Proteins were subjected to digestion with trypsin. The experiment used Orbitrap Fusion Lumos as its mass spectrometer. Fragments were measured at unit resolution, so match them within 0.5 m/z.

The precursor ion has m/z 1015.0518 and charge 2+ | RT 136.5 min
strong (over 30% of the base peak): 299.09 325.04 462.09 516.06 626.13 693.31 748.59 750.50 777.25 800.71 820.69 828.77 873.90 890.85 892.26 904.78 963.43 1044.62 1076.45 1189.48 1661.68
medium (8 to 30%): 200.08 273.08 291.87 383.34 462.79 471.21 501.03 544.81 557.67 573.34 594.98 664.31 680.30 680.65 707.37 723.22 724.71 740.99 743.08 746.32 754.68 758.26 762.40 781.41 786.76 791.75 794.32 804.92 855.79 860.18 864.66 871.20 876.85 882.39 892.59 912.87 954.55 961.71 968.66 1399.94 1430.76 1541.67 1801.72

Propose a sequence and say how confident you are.
NLATAQQLLLAPYGLDEAK - 0.99

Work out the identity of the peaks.
y8 (892.26); y9 (963.43); y4 (462.09); b3 (299.09); y11 (1189.48); y10 (1076.45); b5 (471.21); y14-17 (1541.67); y17 (1801.72); y13 (1430.76); a2 or y2-18 (200.08)

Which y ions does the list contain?
y4, y8, y9, y10, y11, y13 and y17.